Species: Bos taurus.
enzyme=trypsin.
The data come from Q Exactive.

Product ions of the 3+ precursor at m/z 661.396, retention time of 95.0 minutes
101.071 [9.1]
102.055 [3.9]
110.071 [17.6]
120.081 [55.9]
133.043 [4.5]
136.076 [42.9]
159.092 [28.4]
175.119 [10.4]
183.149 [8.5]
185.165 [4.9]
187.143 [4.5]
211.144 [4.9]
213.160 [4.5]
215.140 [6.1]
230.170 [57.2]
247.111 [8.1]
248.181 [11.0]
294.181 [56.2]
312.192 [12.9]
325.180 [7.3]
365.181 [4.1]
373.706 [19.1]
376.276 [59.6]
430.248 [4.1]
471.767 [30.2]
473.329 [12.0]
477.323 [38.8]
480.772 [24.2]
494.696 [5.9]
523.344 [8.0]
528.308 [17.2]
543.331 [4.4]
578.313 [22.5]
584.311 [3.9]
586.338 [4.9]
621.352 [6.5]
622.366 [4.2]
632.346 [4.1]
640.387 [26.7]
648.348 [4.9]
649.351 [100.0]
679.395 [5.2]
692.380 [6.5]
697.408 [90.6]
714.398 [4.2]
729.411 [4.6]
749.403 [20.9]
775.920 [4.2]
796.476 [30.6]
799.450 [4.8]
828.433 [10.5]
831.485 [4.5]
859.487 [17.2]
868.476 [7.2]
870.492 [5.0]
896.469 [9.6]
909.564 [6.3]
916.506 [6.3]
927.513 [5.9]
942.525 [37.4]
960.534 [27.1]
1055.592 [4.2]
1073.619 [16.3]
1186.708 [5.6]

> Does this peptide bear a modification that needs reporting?
Yes, specifically a TMT 6/10/11-plex tag on the N-terminus and a TMT 6/10/11-plex tag on K14.

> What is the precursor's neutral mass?
1981.166 Da, obtained as 3 × (m/z − 1.00728).

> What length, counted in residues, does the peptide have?
14 amino acid residues.

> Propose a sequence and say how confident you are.
(+229.16)-YGQAPLTLLVGYTK(+229.16) (99%)

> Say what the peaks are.
101.07 imm Q
136.08 imm Y
183.15 int. PL-28
185.17 int. LV-28
187.14 int. LT-28
211.14 int. PL
213.16 int. LV
215.14 int. LT
230.17 tag ion
294.18 int. PLT-18
312.19 int. PLT
376.28 y1
477.32 y2
578.31 b3
621.35 a4
640.39 y3
649.35 b4
679.40 y4-18
697.41 y4
796.48 y5
859.49 b6
909.56 y6
942.53 b7-18
960.53 b7
1073.62 b8
1186.71 b9

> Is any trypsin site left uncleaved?
Missed cleavages: none.